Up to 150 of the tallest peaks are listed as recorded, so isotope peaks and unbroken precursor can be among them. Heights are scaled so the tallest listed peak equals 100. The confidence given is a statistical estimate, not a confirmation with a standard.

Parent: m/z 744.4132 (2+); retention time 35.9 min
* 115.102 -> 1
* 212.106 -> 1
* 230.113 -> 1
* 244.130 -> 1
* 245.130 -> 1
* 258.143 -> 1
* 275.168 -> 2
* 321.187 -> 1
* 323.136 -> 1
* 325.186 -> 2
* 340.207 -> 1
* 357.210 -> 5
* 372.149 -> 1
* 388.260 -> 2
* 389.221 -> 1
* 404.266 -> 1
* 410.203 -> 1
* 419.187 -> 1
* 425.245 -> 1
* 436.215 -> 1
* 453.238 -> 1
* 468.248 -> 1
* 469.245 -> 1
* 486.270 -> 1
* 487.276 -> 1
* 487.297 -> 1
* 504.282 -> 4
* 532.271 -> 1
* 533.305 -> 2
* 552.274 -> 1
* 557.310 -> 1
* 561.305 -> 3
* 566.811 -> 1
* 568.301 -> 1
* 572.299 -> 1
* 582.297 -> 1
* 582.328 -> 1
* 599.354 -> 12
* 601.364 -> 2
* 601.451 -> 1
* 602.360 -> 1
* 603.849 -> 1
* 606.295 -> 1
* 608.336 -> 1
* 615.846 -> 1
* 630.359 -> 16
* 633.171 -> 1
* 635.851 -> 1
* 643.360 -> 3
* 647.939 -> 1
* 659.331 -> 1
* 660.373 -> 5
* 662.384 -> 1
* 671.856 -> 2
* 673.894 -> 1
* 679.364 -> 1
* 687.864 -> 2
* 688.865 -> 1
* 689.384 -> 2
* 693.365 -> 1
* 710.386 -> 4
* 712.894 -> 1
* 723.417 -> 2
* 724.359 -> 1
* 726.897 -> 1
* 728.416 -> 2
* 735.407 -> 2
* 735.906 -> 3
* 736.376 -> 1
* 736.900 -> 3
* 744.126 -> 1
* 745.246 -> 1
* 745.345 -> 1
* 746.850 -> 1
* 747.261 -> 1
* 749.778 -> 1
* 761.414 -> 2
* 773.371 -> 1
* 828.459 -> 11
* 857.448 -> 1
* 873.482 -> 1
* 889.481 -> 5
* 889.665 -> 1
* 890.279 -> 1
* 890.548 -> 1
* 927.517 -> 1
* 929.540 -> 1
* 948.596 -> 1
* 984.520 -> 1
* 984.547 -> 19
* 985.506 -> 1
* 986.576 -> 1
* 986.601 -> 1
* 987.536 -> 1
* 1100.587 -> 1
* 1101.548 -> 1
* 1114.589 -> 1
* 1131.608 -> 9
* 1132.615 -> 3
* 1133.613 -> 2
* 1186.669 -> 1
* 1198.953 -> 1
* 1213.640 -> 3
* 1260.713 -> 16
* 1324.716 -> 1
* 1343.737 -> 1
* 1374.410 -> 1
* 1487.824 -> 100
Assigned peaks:
| m/z | ion |
|---|---|
| 275.168 | y2 +QK |
| 388.260 | y3 +I |
| 599.354 | y5 +PN |
| 828.459 | y7 +TQ |
| 927.517 | y8 +V |
| 984.547 | y9 +G |
| 1131.608 | y10 +F |
| 630.359 | y11++ +K |
| 687.864 | y12++ +D |
| 357.210 | b3 +IDK |
| 504.282 | b4 +F |
| 561.305 | b5 +G |
| 660.373 | b6 +V |
| 761.414 | b7 +T |
| 889.481 | b8 +Q |
| 1100.587 | b10 +PN |
| 1213.640 | b11 +I |
| 258.143 | y2-NH3 |
| 582.328 | y5-NH3 |
| 710.386 | y6-NH3 |
| 1114.589 | y10-NH3 |
| 557.310 | y10-H2O++ |
| 679.364 | y12-NH3++ |
| 486.270 | b4-H2O |
| 1324.716 | b12-NH3 |
| 533.305 | a5 |
| 735.407 | precursor-H2O++ |
| 735.906 | precursor-NH3++ |
| 1487.824 | precursor |
| 230.113 | int. TQ |
| 244.130 | int. DK |
| 325.186 | int. PNI |
| 1132.615 | y10 isotope |
| 1133.613 | y10 2nd isotope |
Plausible peptides:
1. IDKFGVTQPNIQK - high
PTMs: none | Calculated mass: 1486.8144 Da | Intensity explained: 73% | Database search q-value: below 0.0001 | Order taken from the database: P9-N10, Q12-K13

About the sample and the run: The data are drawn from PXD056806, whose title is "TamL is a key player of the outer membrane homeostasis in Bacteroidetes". The specimen is from Flavobacterium johnsoniae. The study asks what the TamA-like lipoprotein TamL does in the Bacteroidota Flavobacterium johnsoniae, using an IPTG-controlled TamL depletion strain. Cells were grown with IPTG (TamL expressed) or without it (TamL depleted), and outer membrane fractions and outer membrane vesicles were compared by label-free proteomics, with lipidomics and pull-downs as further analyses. The sample: medium: CYE medium. The peptides result from digestion with trypsin. Note that the instrument was timsTOF Pro.